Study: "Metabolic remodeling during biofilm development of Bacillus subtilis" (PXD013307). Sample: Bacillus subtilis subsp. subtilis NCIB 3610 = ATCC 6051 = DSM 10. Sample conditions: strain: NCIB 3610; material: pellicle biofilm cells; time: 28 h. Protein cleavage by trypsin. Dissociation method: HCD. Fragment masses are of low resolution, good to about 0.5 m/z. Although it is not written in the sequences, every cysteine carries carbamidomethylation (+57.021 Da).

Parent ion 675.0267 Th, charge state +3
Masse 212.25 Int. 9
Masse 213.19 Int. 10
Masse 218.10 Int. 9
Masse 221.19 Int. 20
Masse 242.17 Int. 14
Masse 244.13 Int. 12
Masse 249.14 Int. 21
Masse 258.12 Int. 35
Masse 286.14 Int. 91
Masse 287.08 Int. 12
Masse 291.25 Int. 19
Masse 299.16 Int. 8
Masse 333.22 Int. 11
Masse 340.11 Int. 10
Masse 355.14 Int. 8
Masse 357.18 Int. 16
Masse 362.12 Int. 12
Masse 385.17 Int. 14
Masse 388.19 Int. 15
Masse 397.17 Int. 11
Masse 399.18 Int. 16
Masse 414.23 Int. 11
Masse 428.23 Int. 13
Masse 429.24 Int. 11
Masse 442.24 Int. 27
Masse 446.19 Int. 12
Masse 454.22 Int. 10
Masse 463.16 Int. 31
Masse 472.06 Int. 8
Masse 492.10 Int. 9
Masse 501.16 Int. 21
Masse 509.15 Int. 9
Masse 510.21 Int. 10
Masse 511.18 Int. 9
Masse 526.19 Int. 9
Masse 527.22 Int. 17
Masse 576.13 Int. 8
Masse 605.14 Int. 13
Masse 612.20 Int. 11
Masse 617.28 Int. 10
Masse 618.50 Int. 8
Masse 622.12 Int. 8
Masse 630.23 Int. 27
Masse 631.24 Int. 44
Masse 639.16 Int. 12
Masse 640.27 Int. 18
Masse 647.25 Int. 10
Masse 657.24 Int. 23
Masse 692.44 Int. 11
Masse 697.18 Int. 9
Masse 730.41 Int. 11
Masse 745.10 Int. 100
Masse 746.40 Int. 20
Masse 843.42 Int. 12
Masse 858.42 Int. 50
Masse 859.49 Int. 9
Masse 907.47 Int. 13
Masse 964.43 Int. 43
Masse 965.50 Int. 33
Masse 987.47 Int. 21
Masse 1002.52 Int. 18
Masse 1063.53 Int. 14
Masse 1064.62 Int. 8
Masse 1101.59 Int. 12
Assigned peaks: 258.12 a2; 286.14 b2; 388.19 y3; 399.18 b3; 501.16 y4; 527.22 b4; 630.23 y5; 640.27 b5; 692.44 y12²⁺; 858.42 y7; 859.49 y7 iso1; 987.47 y8
Plausible peptides:
1. VWLQLGPNQEIDELNVR (99%)
Mods: none
Explained intensity: 29%
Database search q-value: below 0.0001
Neutral mass: 2022.058 Da
Order not fixed by the main ion series: V1-W2, G6-Q9, I11-D12, N15-R17